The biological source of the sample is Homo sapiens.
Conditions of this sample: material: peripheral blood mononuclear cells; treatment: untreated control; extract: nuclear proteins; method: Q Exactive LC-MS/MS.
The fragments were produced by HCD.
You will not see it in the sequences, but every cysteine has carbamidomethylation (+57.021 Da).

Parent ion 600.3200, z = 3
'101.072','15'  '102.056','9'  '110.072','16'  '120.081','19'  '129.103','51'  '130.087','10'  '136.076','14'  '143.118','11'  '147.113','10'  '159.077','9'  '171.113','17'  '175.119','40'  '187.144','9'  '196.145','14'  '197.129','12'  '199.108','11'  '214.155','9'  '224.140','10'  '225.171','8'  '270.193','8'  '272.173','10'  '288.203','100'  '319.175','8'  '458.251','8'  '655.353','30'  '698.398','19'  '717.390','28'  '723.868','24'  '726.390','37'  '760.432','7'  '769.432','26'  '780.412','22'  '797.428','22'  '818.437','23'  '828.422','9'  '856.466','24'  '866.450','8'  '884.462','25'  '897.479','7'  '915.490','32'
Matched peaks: 175.119 (y(1) +R), 288.203 (y(2) +I), 717.390 (y(7)), 818.437 (y(8) +T), 915.490 (y(9) +P), 458.251 (y(9)^2), 270.193 (b(2) +RL), 655.353 (b(7)), 726.390 (b(8) +A), 797.428 (b(9) +A), 884.462 (b(10) +S), 897.479 (y(9)-H2O), 319.175 (b(7)-H2O^2), 866.450 (b(10)-H2O), 698.398 (a(8)), 769.432 (a(9)), 856.466 (a(10)), 143.118 (int. AV-CO), 159.077 (int. AS), 171.113 (int. AV), 199.108 (int. PT)
Interpretation: RLPSGSGAASPTGSAVDIR (prob. 0.99)
Formula: C74H127N25O27; Intensity explained: 64%; Precursor neutral mass: 1797.938 Da